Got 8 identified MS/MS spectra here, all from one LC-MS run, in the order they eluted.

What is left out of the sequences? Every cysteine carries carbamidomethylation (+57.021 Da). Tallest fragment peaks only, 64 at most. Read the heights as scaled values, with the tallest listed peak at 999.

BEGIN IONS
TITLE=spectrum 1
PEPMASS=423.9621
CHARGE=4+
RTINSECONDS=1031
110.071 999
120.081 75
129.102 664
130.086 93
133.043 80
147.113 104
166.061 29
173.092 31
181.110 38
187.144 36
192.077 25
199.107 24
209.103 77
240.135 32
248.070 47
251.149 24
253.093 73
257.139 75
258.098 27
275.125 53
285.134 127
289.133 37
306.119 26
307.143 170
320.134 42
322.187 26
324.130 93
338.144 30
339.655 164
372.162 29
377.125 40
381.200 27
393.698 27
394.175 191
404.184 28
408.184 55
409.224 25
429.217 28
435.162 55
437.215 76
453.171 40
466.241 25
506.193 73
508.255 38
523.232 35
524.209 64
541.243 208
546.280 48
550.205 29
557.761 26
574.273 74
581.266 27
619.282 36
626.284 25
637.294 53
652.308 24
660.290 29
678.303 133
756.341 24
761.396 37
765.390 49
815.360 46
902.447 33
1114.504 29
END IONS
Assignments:
147.11  y1 +K
307.14  y2 +C
394.18  y3 +S
541.24  y4 +F
678.30  y5 +H
339.66  y5^2
815.36  y6 +H
408.18  y6^2
1114.50  y9 +DAL
557.76  y9^2
626.28  y10^2 +H
765.39  b7
129.10  y1-H2O
130.09  y1-NH3
289.13  y2-H2O
523.23  y4-H2O
660.29  y5-H2O
181.11  internal AH-CO
209.10  internal AH
248.07  internal SC
251.15  internal LH
253.09  internal HD
257.14  internal HF-CO
275.13  internal HH
285.13  internal HF
320.13  internal EAH-H2O
322.19  internal ALH
324.13  internal AHD
338.14  internal EAH
437.22  internal HDAL
453.17  internal EAHD
466.24  internal KEAH
110.07  imm(H)
120.08  imm(F)
133.04  imm(C(cam))
Proposed peptides:
#1 LKEAHDALHHFSCK: 99%
Chemical formula: C74H113N23O21S; Bonds covered: 9 of 13; Precursor neutral mass: 1691.819 Da

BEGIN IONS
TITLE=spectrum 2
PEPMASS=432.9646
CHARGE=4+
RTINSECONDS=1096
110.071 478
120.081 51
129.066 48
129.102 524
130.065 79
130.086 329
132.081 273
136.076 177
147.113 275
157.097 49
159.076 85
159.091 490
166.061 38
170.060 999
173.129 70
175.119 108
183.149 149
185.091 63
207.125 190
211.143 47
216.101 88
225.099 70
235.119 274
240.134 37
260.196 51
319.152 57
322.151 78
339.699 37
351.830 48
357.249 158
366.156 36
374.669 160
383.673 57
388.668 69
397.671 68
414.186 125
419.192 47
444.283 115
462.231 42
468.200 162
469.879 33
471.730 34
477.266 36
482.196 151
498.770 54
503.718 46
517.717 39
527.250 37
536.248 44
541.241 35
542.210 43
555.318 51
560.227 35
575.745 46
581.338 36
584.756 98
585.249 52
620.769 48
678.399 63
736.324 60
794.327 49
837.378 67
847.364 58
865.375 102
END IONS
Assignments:
147.11  y1 +K
260.20  y2 +I
357.25  y3 +P
444.28  y4 +S
581.34  y5 +H
678.40  y6 +P
339.70  y6^2
129.10  y1-H2O
130.09  y1-NH3
482.20  b7-NH3^2
517.72  b8-NH3^2
322.15  internal PHS
560.23  internal ECNR
110.07  imm(H)
159.09  imm(W)
Proposed peptides:
#1 WECNRPHAPHSPIK: 90%
Chemical formula: C76H113N25O20S; Bonds covered: 6 of 13; Precursor neutral mass: 1727.829 Da

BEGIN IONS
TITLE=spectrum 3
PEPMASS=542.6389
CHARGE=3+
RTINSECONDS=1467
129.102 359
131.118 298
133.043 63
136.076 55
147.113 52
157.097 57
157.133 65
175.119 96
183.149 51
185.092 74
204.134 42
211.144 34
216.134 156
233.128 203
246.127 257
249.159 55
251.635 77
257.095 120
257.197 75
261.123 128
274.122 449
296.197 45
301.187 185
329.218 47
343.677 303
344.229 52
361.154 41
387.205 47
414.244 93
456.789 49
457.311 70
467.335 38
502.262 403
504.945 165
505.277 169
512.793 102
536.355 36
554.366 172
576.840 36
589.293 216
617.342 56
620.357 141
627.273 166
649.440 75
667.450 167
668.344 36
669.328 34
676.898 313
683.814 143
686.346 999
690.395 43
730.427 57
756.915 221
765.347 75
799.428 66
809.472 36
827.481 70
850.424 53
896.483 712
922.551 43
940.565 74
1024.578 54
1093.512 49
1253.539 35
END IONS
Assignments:
175.12  y1 +R
502.26  y4 +PTE
251.64  y4^2
589.29  y5 +S
686.35  y6 +P
343.68  y6^2
799.43  y7 +L
896.48  y8 +P
1024.58  y9 +K
512.79  y9^2
576.84  y10^2 +K
620.36  y11^2 +S
676.90  y12^2 +L
756.92  y13^2 +C
504.95  y13^3
274.12  b2 +LC
387.21  b3 +L
730.43  b6 +SKK
827.48  b7 +P
414.24  b7^2
940.57  b8 +L
809.47  b7-H2O
922.55  b8-H2O
246.13  a2
157.10  internal PS-CO
183.15  internal PL-CO
185.09  internal PS
211.14  internal PL
216.13  internal SK
257.20  internal KK
329.22  internal LSK
344.23  internal SKK
361.15  internal CLS
457.31  internal LSKK
467.34  internal KKPL
133.04  imm(C(cam))
505.28  y13^3 isotope
Proposed peptides:
#1 LCLSKKPLPSPTER: 99%
Chemical formula: C71H124N20O21S; Bonds covered: 11 of 13; Precursor neutral mass: 1624.895 Da

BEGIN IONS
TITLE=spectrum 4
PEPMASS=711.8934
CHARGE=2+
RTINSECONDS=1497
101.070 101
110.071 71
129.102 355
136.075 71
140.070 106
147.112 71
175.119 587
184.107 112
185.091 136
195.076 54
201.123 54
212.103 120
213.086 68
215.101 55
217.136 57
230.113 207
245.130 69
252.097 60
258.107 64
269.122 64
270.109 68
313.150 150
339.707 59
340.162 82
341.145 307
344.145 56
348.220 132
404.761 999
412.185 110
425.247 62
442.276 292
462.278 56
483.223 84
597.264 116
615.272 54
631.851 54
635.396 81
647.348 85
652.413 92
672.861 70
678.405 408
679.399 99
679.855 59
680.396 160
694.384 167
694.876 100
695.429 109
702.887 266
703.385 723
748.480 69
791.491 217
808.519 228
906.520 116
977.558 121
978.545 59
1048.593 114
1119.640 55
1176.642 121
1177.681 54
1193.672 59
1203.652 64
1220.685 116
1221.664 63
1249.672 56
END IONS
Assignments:
175.12  y1 +R
442.28  y4 +PAV
695.43  y6 +PR
808.52  y7 +I
404.76  y7^2
462.28  y8^2 +D
1193.67  y12
230.11  b2 +QT
615.27  b7
425.25  y4-NH3
678.41  y6-NH3
791.49  y7-NH3
906.52  y8-NH3
977.56  y9-NH3
1048.59  y10-NH3
1176.64  y12-NH3
212.10  b2-H2O
213.09  b2-NH3
269.12  b3-H2O
270.11  b3-NH3
340.16  b4-H2O
341.15  b4-NH3
412.19  b5-NH3
483.22  b6-NH3
597.26  b7-H2O
101.07  a1
702.89  precursor-H2O^2
703.39  precursor-NH3^2
258.11  internal AAD
Proposed peptides:
#1 QTGAAADIPRPAVR: 90%
Chemical formula: C60H103N21O19; Bonds covered: 6 of 13; Precursor neutral mass: 1421.772 Da

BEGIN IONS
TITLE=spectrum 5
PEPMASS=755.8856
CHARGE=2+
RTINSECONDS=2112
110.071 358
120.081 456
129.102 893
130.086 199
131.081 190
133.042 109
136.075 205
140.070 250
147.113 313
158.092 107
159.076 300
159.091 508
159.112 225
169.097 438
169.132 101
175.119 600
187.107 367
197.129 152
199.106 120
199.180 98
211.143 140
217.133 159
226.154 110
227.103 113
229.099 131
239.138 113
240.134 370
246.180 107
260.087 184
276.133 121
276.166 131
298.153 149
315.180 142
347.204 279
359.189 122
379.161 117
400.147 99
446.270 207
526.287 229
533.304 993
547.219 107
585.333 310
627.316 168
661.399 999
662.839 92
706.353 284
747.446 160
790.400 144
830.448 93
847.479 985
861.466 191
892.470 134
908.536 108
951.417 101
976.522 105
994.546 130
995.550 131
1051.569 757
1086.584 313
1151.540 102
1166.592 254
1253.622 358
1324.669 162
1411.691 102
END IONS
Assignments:
175.12  y1 +R
276.17  y2 +T
347.20  y3 +A
446.27  y4 +V
533.30  y5 +S
661.40  y6 +K
847.48  y7 +W
994.55  y8 +F
1051.57  y9 +G
526.29  y9^2
1166.59  y10 +D
1253.62  y11 +S
627.32  y11^2
1324.67  y12 +A
662.84  y12^2
1411.69  y13 +S
706.35  y13^2
187.11  b2 +VS
158.09  y1-NH3
830.45  y7-NH3
169.10  b2-H2O
240.13  b3-H2O
159.11  a2
131.08  internal SA-CO
159.08  internal SA
260.09  internal SDG
315.18  internal WK
359.19  internal SVAT
120.08  imm(F)
159.09  imm(W)
995.55  y8 isotope
Proposed peptides:
#1 VSASDGFWKSVATR: 99%
Chemical formula: C67H103N19O21; Bonds covered: 13 of 13; Precursor neutral mass: 1509.757 Da

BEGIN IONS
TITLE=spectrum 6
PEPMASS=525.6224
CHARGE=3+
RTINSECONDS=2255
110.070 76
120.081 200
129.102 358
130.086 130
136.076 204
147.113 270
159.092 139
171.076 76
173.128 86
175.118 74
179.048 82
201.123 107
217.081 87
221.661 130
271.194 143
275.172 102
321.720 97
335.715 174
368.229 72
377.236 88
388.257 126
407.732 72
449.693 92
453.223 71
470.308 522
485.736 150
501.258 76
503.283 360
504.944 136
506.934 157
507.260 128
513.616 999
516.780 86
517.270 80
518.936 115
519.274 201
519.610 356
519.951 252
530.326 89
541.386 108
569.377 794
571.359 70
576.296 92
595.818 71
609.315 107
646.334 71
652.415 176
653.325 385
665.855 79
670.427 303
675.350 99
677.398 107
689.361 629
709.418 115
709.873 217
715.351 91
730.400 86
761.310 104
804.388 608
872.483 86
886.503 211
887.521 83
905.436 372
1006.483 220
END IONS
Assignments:
147.11  y1 +K
275.17  y2 +Q
388.26  y3 +L
503.28  y4 +D
689.36  y5 +W
804.39  y6 +D
905.44  y7 +T
453.22  y7^2
1006.48  y8 +T
470.31  b4
569.38  b5 +V
670.43  b6 +T
335.72  b6^2
886.50  b8 +TD
129.10  y1-H2O
130.09  y1-NH3
652.42  b6-H2O
377.24  b7-H2O^2
541.39  a5
519.95  precursor-NH3^3
173.13  internal SI-CO
201.12  internal SI
217.08  internal TD
159.09  imm(W)
Proposed peptides:
#1 LRSIVTTDWDLQK: 99%
Chemical formula: C70H115N19O22; Bonds covered: 9 of 12; Precursor neutral mass: 1573.845 Da

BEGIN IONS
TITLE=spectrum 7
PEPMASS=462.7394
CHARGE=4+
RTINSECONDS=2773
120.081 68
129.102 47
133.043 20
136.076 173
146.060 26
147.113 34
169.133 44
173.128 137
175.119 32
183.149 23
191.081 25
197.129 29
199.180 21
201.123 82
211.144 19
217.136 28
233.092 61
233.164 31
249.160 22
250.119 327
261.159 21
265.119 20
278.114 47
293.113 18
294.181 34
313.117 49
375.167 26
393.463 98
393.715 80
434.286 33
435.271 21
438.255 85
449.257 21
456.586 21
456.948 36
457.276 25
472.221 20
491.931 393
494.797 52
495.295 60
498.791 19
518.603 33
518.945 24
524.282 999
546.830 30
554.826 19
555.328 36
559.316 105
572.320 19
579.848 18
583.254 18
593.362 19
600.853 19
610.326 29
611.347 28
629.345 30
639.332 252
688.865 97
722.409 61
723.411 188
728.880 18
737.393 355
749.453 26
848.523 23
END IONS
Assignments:
175.12  y1 +R
438.26  y6^2
494.80  y7^2 +I
559.32  y8^2 +E
639.33  y9^2 +C
688.87  y10^2 +V
737.39  y11^2 +P
491.93  y11^3
524.28  y12^3 +P
393.46  y12^4
278.11  b2 +NY
375.17  b3 +P
472.22  b4 +P
728.88  y11-NH3^2
250.12  a2
169.13  internal PV-CO
197.13  internal PV
233.16  internal IF-CO
261.16  internal IF
294.18  internal PPV
583.25  internal PPVCE
120.08  imm(F)
133.04  imm(C(cam))
136.08  imm(Y)
393.72  y12^4 isotope
495.30  y7^2 isotope
Proposed peptides:
#1 NYPPVCEIFRLHFR: 99%
Chemical formula: C86H126N24O20S; Bonds covered: 8 of 13; Precursor neutral mass: 1846.928 Da

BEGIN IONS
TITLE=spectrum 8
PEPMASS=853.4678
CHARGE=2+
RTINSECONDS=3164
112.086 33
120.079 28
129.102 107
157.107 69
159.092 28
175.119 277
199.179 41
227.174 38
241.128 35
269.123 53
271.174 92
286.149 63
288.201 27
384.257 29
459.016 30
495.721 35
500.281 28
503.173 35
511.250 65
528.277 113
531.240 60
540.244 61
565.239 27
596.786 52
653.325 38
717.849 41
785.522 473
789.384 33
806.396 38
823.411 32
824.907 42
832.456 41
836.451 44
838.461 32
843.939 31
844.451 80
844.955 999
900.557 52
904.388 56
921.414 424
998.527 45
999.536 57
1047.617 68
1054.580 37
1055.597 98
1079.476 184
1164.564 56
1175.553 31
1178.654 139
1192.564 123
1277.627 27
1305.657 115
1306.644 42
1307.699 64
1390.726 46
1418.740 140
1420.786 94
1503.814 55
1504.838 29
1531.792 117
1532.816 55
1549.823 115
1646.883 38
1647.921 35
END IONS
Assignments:
175.12  y1 +R
288.20  y2 +I
785.52  y7
900.56  y8 +D
1047.62  y9 +F
1178.65  y10 +M
1307.70  y11 +E
1420.79  y12 +I
1549.82  y13 +E
286.15  b2 +RE
528.28  b4 +IE
806.40  b6 +MF
921.41  b7 +D
1079.48  b9 +SA
540.24  b9^2
1192.56  b10 +I
596.79  b10^2
1305.66  b11 +L
653.33  b11^2
1418.74  b12 +L
1531.79  b13 +I
157.11  y1-H2O
271.17  y2-NH3
384.26  y3-NH3
1532.82  y13-NH3
269.12  b2-NH3
511.25  b4-NH3
904.39  b7-NH3
495.72  b8-H2O^2
531.24  b9-H2O^2
1175.55  b10-NH3
500.28  a4
1164.56  a10
1503.81  a13
844.45  precursor-H2O^2
844.96  precursor-NH3^2
199.18  internal IL-CO
227.17  internal IL
112.09  imm(R-NH3)
120.08  imm(F)
Proposed peptides:
#1 REIEMFDSAILLIR: 99%
Chemical formula: C76H128N20O22S; Bonds covered: 12 of 13; Precursor neutral mass: 1704.921 Da

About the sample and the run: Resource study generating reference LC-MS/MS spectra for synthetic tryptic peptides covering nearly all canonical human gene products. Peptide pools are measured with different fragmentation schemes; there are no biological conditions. The fragmentation method was HCD. The sample consists of synthetic peptides.